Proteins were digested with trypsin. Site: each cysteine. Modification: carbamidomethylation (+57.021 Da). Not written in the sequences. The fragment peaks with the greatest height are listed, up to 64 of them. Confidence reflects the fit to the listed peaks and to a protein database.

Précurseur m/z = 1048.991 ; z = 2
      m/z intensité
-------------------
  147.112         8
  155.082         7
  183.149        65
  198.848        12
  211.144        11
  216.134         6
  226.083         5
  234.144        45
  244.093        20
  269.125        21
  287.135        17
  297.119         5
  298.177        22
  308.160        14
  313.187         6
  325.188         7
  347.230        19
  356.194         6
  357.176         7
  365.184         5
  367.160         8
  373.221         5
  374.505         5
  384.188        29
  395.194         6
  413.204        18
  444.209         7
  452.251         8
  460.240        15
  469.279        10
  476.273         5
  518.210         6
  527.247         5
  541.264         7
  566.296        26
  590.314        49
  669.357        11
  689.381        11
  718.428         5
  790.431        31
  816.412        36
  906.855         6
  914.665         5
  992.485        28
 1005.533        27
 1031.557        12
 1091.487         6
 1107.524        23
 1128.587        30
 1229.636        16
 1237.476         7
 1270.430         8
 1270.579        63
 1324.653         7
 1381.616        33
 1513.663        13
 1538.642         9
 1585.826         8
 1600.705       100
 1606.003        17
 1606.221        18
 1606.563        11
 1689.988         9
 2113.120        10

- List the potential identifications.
  ATNPISDQYDSDTVNEISK
Probability correct: 0.90

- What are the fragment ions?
  147.11 → y1
155.08 → b2-H2O
183.15 → int PI-CO
211.14 → int PI
216.13 → y2-H2O
234.14 → y2
244.09 → int DQ
269.13 → b3-H2O
287.14 → b3
298.18 → int PIS
325.19 → int NPI
347.23 → y3
356.19 → a4
357.18 → int NEI
367.16 → b4-NH3
384.19 → b4
413.20 → int PISD
444.21 → int ISDQ
476.27 → y4
541.26 → int PISDQ
566.30 → b6-H2O
590.31 → y5
689.38 → y6
790.43 → y7
992.49 → y9
1107.52 → y10
1270.58 → y11
1381.62 → y12-NH3
1513.66 → y13
1600.71 → y14

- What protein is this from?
  VHS-domain-containing protein (A0A5K4FER3), residues 11 to 29.

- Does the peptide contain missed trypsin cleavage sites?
  Zero missed sites.

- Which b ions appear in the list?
  b3 and b4.

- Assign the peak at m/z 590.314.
  m/z 590.314 is identified as y5, representing the last 5 residues (NEISK), charge 1+.